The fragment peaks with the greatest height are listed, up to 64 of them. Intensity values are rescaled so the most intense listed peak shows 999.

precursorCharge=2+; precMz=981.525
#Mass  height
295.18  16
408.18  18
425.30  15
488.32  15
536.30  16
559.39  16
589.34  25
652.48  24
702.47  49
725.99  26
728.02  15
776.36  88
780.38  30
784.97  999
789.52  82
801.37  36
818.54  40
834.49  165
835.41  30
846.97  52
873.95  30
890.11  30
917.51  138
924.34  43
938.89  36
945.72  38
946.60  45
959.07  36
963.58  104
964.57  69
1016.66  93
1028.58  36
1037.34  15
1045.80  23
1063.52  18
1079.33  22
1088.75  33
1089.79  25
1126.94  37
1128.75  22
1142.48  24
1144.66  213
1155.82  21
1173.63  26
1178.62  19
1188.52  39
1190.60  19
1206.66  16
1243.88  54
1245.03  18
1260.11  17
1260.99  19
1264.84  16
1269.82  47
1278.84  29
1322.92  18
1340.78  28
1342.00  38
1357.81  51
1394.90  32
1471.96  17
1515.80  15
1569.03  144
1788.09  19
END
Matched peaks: {"b2": 295.18, "y4": 488.32, "y5": 589.34, "y14-H2O²⁺ or y14-NH3²⁺": 776.36, "y14²⁺": 784.97, "y7": 789.52, "b7-NH3": 801.37, "b7": 818.54, "y15²⁺": 834.49, "y8": 917.51, "b8": 946.60, "y9": 1016.66, "b9-NH3": 1028.58, "b9": 1045.80, "y10": 1144.66, "b10": 1173.63, "y12-NH3": 1340.78, "y12": 1357.81, "y14": 1569.03, "b16": 1788.09}
Putative peptide: FFVPNNVQVQSLTEAIR 99%
Modifications: none | Chemical formula: C89H140N24O26 | Calculated mass: 1961.0371 Da | Backbone bonds with an ion: 10 of 16 | Cleavage: one end was not made by the enzyme

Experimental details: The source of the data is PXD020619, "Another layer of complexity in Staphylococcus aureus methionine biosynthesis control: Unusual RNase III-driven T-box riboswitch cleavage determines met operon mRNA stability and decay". The biological source of the sample is Staphylococcus aureus subsp. aureus str. Newman. Sample conditions: strain: Newman; material: cells; medium: chemically defined medium without methionine; treatment: methionine addition after methionine deprivation; dose: 10 mM methionine. For digestion, trypsin was used. Fragment tolerance: 0.5 m/z.